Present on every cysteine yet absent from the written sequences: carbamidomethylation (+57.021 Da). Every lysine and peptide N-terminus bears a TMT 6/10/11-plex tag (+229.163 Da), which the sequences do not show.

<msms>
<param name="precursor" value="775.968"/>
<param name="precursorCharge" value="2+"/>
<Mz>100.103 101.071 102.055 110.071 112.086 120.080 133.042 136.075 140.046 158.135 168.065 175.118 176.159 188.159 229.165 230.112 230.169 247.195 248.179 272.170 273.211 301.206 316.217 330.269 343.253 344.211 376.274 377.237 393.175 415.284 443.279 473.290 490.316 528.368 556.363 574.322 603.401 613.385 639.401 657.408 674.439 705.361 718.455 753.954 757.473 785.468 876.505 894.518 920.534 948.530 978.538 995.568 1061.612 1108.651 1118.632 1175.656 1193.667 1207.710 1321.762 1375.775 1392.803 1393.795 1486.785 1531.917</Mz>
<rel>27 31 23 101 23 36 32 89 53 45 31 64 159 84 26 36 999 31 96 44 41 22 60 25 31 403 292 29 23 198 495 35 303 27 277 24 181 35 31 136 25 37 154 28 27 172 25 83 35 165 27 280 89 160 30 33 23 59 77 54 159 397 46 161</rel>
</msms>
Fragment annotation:
ion	m/z
y_1 +K	376.274
y_2 +N	490.316
y_3 +I	603.401
y_5 +QY	894.518
y_6 +T	995.568
y_7 +I	1108.651
y_8 +V	1207.710
b_1 +N	344.211
b_2 +V	443.279
b_3 +I	556.363
b_4 +T	657.408
b_5 +Q	785.468
b_6 +Y	948.530
b_7 +I	1061.612
b_8 +N	1175.656
y_2-NH3	473.290
y_6-NH3	978.538
b_4-H2O	639.401
a_1	316.217
a_2	415.284
a_3	528.368
a_5	757.473
a_6	920.534
int TQ	230.112
int TQY	393.175
immonium Q	101.071
immonium Y	136.075
cleaved tag	230.169
First choice: NVITQYINK, 0.99
Calculated mass: 1549.9234 Da; Bonds covered: 8 of 8; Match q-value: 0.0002; Order taken from the database: none

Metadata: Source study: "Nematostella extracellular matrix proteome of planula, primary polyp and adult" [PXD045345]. This one is from Nematostella vectensis. Sample conditions: material: decellularized mesoglea (extracellular matrix). Protease: trypsin. Instrument | Q Exactive.